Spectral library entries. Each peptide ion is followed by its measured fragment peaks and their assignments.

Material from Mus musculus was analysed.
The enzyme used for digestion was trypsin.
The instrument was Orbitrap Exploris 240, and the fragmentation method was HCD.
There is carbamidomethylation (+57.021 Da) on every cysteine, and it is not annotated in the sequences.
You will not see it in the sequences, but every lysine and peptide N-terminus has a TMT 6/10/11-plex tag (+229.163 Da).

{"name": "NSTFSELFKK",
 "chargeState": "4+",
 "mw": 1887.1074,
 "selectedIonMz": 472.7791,
 "mzs": [120.079, 125.069, 171.074, 189.084, 199.068, 217.079, 217.094, 226.125, 230.166, 234.639, 235.131, 240.123, 243.643, 244.136, 248.636, 316.213, 344.208, 367.265, 376.270, 403.244, 413.229, 431.239, 440.296, 440.798, 486.280, 488.260, 496.839, 497.339, 502.276, 504.290, 505.327, 514.275, 532.285, 552.855, 561.859, 575.401, 576.398, 578.409, 596.369, 604.875, 605.375, 651.357, 661.342, 678.907, 679.350, 722.467, 723.465, 726.473, 748.371, 766.380, 835.549, 836.547, 838.556, 839.554, 867.426, 877.410, 880.593, 895.422, 964.591, 967.597, 968.597, 1051.619, 1052.620, 1055.626],
 "intensities": [1000, 19, 24, 42, 28, 73, 26, 24, 227, 32, 32, 22, 39, 20, 55, 22, 151, 163, 153, 73, 59, 218, 37, 517, 18, 72, 30, 410, 18, 124, 27, 221, 444, 56, 162, 31, 45, 21, 41, 26, 308, 77, 20, 53, 145, 62, 94, 51, 96, 68, 48, 70, 32, 38, 44, 24, 19, 73, 36, 20, 22, 63, 87, 39],
 "annotation": ["immonium F", "", "int(ST-H2O)", "int(ST)", "int(SE-H2O)", "int(SE)", "", "", "whole tag", "", "", "", "", "", "", "a1", "b1", "y2^2+", "y1", "a2", "b2-H2O", "b2", "", "y3^2+", "", "", "", "y4^2+", "", "a3", "int(FK)", "b3-H2O", "b3", "y5-H2O^2+", "y5^2+", "", "", "", "y6-H2O^2+", "", "y6^2+", "a4", "b4-H2O", "y7^2+", "b4", "", "", "", "b5-H2O", "b5", "", "", "", "", "a6", "b6-H2O", "y3", "b6", "", "", "", "", "", ""]}
Match probability: 0.99

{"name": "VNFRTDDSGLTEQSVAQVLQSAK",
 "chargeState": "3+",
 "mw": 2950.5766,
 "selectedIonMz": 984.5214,
 "mzs": [110.070, 120.079, 136.074, 175.116, 200.100, 228.107, 230.166, 248.177, 299.168, 315.161, 376.270, 447.306, 481.760, 534.337, 539.273, 545.339, 611.297, 645.366, 653.842, 662.394, 667.838, 707.870, 709.356, 718.359, 718.861, 720.365, 721.865, 743.439, 768.883, 775.474, 778.405, 782.881, 791.394, 824.898, 832.912, 838.403, 846.907, 874.541, 876.429, 881.417, 890.423, 925.957, 930.951, 939.957, 950.458, 962.510, 963.522, 975.478, 979.183, 1002.601, 1025.509, 1039.506, 1073.635, 1077.539, 1204.559, 1221.589, 1235.578, 1289.645, 1305.667, 1334.654, 1447.740, 1536.773, 1564.758, 1693.809],
 "intensities": [599, 105, 260, 154, 191, 413, 857, 205, 120, 113, 634, 442, 337, 918, 565, 104, 151, 351, 312, 849, 169, 102, 123, 115, 142, 85, 190, 109, 174, 1000, 116, 381, 142, 115, 235, 113, 556, 419, 214, 538, 881, 140, 236, 330, 146, 131, 139, 499, 98, 266, 104, 299, 339, 346, 124, 85, 371, 86, 291, 316, 96, 97, 132, 96],
 "annotation": ["", "immonium F", "", "", "int(AQ)", "", "whole tag", "", "int(VAQ)", "int(QSV)", "y1", "y2", "b6^2+", "y3", "b7^2+", "", "b9^2+", "y4-NH3", "", "y4", "b10^2+", "", "b11-H2O^2+", "b11^2+", "b11^2+ isotope", "", "", "", "", "y5", "", "b12^2+", "", "", "", "b13-NH3^2+", "b13^2+", "y6", "", "b14-H2O^2+", "b14^2+", "", "b15-H2O^2+", "b15^2+", "", "b6", "b6 isotope", "b16^2+", "", "y7", "", "b17^2+", "y8", "b7", "b9-NH3", "b9", "", "", "", "", "", "", "b12", ""]}
Match probability: 0.99

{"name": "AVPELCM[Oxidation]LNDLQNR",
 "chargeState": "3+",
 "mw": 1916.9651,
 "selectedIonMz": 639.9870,
 "mzs": [110.070, 116.015, 120.079, 133.041, 136.074, 143.116, 153.064, 158.090, 175.116, 183.110, 199.105, 216.077, 227.045, 227.099, 230.074, 230.166, 233.128, 242.146, 248.176, 249.164, 272.131, 273.208, 289.158, 301.202, 308.068, 343.156, 372.275, 376.270, 377.233, 400.188, 400.270, 404.736, 417.214, 447.306, 530.296, 545.301, 595.299, 598.367, 626.361, 631.323, 645.321, 656.409, 658.377, 684.355, 693.439, 699.851, 711.448, 721.432, 724.338, 734.877, 739.443, 742.335, 748.875, 759.361, 770.329, 808.463, 855.418, 871.479, 872.442, 882.426, 899.471, 938.452, 955.478, 1115.507],
 "intensities": [387, 35, 49, 302, 170, 38, 83, 36, 180, 46, 32, 36, 43, 54, 39, 167, 46, 33, 287, 36, 59, 40, 73, 195, 37, 62, 112, 50, 52, 45, 736, 49, 111, 40, 353, 53, 88, 167, 1000, 66, 180, 34, 62, 72, 34, 60, 108, 41, 67, 45, 398, 82, 64, 361, 50, 155, 39, 39, 255, 40, 96, 33, 157, 85],
 "annotation": ["", "", "", "immonium C(cam)", "", "", "", "y1-NH3", "y1", "", "int(PE-CO)", "", "", "int(PE)", "int(ND)", "whole tag", "", "int(LQ)", "", "", "y2-NH3", "a1", "y2", "b1", "int(CM[Oxidation])", "int(LND)", "a2", "", "", "y3-NH3", "b2", "", "y3", "", "y4", "", "", "a4", "b4", "", "y5", "", "", "", "", "", "a5", "b5-H2O", "", "", "b5", "y6-NH3", "", "y6", "", "", "y7-NH3", "a6", "y7", "", "b6", "", "y8-CH4SO", "y9-CH4SO"]}
Match probability: 0.99

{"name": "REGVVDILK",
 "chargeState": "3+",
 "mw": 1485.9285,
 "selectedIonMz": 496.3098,
 "mzs": [193.636, 201.120, 215.099, 218.146, 219.142, 221.157, 222.154, 230.166, 244.159, 258.157, 272.670, 286.667, 313.690, 322.203, 331.229, 335.708, 336.200, 344.244, 371.737, 376.270, 385.734, 386.267, 394.247, 407.255, 442.745, 443.246, 488.351, 489.352, 498.280, 499.788, 542.332, 555.300, 556.333, 565.334, 572.325, 602.434, 626.372, 629.378, 643.399, 654.367, 656.385, 657.890, 664.899, 665.398, 666.902, 671.393, 717.458, 727.360, 728.361, 731.367, 742.465, 753.433, 770.460, 813.501, 816.526, 868.458, 885.484, 981.539, 998.567, 1083.655, 1111.651, 1129.660, 1170.665, 1172.666],
 "intensities": [24, 56, 34, 45, 23, 27, 23, 136, 54, 19, 21, 67, 36, 211, 18, 39, 63, 20, 169, 399, 51, 17, 42, 144, 22, 1000, 17, 454, 34, 75, 18, 190, 29, 26, 27, 260, 86, 22, 83, 250, 30, 22, 74, 122, 82, 93, 188, 30, 30, 21, 43, 35, 24, 34, 45, 192, 334, 26, 48, 43, 27, 19, 30, 24],
 "annotation": ["b1^2+", "", "int(VD)", "", "", "", "", "whole tag", "", "b2^2+", "", "b3^2+", "", "", "", "", "b4^2+", "", "", "y1", "b5^2+", "b1", "", "", "", "b6^2+", "", "y2", "b2-NH3", "b7^2+", "", "b3-NH3", "b8^2+", "", "b3", "y3", "", "", "a4", "b4-NH3", "", "", "", "", "", "b4", "y4", "", "", "", "a5", "b5-NH3", "b5", "", "y5", "b6-NH3", "b6", "b7-NH3", "b7", "a8", "b8", "", "", ""]}
Match probability: 0.99